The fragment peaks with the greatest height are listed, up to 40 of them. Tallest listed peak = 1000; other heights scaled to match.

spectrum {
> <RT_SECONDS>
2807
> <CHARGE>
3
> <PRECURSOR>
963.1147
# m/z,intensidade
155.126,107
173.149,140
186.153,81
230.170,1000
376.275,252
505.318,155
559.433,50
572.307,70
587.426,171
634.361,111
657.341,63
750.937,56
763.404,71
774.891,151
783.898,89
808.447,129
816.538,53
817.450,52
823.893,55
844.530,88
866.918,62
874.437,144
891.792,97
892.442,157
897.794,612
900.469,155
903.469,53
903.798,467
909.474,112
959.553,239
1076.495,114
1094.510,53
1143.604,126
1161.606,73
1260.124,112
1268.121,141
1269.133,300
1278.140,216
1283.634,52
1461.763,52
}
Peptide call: (+229.16)-K(+229.16)QEDS(+79.97)DK(+229.16)DS(+79.97)DEEEEK(+229.16)
Certainty: secure
Theoretical neutral mass: 2886.3232 Da | Precursor error: -0.3 ppm | Explained intensity: 50% | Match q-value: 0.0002 | Species: Homo sapiens | Observed mass: 2886.322 Da
Peak identities: 230.170 is cleaved tag, 376.275 is y1, 959.553 is b4, 587.426 is b1, 892.442 is y5, 505.318 is y2, 774.891 is y9-H3PO4++, 874.437 is y5-H2O, 808.447 is b8-H3PO4++, 1143.604 is b6-H3PO4, 1076.495 is y7-H3PO4, 634.361 is y3, 844.530 is b3, 763.404 is y4, 572.307 is b6-H3PO4++, 750.937 is b7-H3PO4++, 816.538 is a3, 559.433 is a1

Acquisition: Taxon: Homo sapiens. Conditions of this sample: strain: HuCCT1; material: biliary tract cancer cells; extract: IMAC phosphopeptide enrichment. Digestion enzyme: trypsin. For these measurements the instrument was Q Exactive.